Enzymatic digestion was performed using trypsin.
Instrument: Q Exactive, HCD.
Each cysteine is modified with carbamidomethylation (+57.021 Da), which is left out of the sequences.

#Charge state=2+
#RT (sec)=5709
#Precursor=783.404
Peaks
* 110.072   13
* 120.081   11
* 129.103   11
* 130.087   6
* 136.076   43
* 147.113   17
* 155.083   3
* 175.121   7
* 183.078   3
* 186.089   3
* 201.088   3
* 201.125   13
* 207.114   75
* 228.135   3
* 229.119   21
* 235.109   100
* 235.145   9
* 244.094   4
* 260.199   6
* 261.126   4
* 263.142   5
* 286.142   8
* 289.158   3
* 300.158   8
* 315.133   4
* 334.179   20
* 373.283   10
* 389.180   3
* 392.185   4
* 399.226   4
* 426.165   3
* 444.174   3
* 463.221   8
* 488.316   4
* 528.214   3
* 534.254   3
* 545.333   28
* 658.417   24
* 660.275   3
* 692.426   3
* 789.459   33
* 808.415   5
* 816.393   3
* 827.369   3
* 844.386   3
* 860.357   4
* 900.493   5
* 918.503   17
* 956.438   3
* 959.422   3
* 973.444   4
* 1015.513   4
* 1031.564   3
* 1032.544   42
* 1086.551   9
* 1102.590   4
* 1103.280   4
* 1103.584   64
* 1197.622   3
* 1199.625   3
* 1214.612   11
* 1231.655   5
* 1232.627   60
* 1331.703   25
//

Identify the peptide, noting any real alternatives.
AYVEANQ(deam)MLGDLIK
Estimated confidence: firm, 99%
Could also be: none in contention

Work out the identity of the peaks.
m/z 147.113: y1
m/z 260.199: y2
m/z 373.283: y3
m/z 488.316: y4
m/z 545.333: y5
m/z 658.417: y6
m/z 789.459: y7
m/z 918.503: y8
m/z 1032.544: y9
m/z 1103.584: y10
m/z 1232.627: y11
m/z 1331.703: y12
m/z 235.109: b2
m/z 334.179: b3
m/z 463.221: b4
m/z 129.103: y1-H2O
m/z 130.087: y1-NH3
m/z 900.493: y8-H2O
m/z 1015.513: y9-NH3
m/z 1086.551: y10-NH3
m/z 1214.612: y11-H2O
m/z 207.114: a2
m/z 183.078: int. EA-H2O
m/z 186.089: int. AN
m/z 201.088: int. EA
m/z 201.125: int. VE-CO
m/z 229.119: int. VE
m/z 235.145: int. YV-CO
m/z 244.094: int. NQ(deam)
m/z 263.142: int. YV
m/z 286.142: int. LGD
m/z 300.158: int. VEA
m/z 315.133: int. EAN
m/z 392.185: int. YVE
m/z 399.226: int. LGDL
m/z 444.174: int. EANQ(deam)
m/z 136.076: imm. Y

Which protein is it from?
Pyruvate carboxylase, mitochondrial (PC, P11498), residues 893 to 906.

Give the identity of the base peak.
m/z 235.109 is identified as b2, representing the first 2 residues (AY), charge 1+.

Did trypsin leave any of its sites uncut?
It has none.

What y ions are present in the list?
y1, y2, y3, y4, y5, y6, y7, y8, y9, y10, y11 and y12.